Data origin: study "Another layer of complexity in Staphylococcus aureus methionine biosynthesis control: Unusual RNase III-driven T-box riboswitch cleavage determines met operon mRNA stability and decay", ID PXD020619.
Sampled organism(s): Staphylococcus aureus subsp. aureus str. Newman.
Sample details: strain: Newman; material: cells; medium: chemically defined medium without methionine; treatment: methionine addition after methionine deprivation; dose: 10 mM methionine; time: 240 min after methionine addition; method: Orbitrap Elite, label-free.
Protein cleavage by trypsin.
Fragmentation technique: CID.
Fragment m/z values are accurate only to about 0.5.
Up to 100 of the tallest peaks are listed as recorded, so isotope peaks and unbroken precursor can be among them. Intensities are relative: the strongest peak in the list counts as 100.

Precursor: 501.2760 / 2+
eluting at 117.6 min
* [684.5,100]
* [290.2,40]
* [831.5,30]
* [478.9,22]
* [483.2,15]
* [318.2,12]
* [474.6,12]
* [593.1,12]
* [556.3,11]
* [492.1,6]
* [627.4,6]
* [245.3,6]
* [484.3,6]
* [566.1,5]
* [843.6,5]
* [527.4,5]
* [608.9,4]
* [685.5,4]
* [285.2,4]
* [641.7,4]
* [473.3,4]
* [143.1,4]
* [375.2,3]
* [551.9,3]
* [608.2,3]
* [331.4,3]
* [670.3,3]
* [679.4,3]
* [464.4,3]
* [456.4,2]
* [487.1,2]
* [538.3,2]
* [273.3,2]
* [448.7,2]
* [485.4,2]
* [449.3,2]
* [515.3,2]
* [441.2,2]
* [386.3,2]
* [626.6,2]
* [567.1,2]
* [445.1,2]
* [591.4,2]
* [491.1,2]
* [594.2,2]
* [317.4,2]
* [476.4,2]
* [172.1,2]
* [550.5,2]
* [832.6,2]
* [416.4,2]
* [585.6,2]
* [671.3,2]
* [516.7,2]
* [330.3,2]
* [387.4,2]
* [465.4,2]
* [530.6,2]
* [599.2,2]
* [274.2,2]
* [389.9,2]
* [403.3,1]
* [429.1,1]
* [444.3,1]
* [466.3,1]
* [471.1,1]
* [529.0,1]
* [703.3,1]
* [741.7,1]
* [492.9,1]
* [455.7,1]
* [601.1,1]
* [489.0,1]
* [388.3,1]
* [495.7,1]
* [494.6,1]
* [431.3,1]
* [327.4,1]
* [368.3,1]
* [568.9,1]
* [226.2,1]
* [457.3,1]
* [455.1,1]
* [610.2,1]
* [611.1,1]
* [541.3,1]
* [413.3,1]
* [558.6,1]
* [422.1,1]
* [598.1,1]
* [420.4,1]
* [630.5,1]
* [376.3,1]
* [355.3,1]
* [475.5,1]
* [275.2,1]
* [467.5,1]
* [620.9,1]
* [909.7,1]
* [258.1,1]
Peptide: [Carbamidomethyl]-IFGYFGLK, 0.85
Elemental formula: C51H72N10O11; Precursor mass error: -0.8 ppm; Explained intensity: 45%; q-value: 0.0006; Protein match: Large ribosomal subunit assembly factor BipA (bipA, A0A0H3KC48); Residues the ladder does not order: F5-K8
Assignments: 290.2: a2, 318.2: b2, 375.2: b3, 376.3: b3 M+1, 464.4: y4, 538.3: b4, 627.4: y5, 684.5: y6, 831.5: y7, 832.6: y7 M+1